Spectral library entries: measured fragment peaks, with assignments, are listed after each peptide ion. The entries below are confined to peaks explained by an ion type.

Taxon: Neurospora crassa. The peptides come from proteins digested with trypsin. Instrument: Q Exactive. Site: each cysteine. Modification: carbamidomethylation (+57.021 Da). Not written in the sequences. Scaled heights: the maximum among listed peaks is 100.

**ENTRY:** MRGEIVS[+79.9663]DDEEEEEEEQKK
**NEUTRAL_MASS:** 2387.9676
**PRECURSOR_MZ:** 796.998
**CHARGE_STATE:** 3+
peak_mz,relative abundance,ion
102.056,100,E immonium
129.103,88,y1-H2O
587.300,67,b5
493.225,49,b9-H3PO4++
985.444,47,b9-H3PO4
474.211,46,b4
147.113,38,y1
790.395,33,y6
870.422,30,b8-H3PO4
919.446,29,y7
1114.487,27,b10-H3PO4
101.071,26,Q immonium
557.746,25,b10-H3PO4++
275.209,23,y2
661.353,22,y5
130.087,21,y1-NH3
1048.483,20,y8
622.273,18,b11-H3PO4++
686.361,16,b6
435.711,16,b8-H3PO4++
403.268,16,y3
Confidence in the match: 99%